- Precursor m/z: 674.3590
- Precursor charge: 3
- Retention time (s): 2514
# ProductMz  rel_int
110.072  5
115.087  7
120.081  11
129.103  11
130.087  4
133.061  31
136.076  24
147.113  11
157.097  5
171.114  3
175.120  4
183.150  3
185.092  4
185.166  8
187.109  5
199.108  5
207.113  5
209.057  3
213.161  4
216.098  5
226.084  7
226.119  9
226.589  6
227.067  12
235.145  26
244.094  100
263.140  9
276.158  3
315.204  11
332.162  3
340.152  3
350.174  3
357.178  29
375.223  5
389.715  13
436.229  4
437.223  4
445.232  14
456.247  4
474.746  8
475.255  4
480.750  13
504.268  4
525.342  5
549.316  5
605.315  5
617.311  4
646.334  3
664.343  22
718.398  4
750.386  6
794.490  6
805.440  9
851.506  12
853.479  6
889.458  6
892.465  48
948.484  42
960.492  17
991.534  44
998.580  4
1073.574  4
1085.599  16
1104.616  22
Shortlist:
#1 NIHALDPQAIPTTAAMASAK - fairly confident
Mods: none
Explained intensity: 24%
Bonds covered: 8 of 19
Order not shown by the fragments: N1-A4, P7-Q8, P11-T12, T13-A19
Fragment ions:
immonium H	110.072
y1-H2O	129.103
y1-NH3	130.087
y1	147.113
b4	436.229
b8 2+	445.232
y10 2+	474.746
b9 2+	480.750
b5	549.316
b6-H2O	646.334
b6	664.343
y8	750.386
b8	889.458
y10	948.484
b9	960.492
b10	1073.574

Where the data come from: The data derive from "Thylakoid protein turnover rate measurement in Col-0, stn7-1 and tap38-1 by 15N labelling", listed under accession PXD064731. The biological material was derived from Arabidopsis thaliana. The sample: strain: Col-0; genotype: wild type; treatment: 15N metabolic labelling. enzyme=trypsin. Tandem mass spectra were obtained on Orbitrap Exploris 240 by means of HCD fragmentation.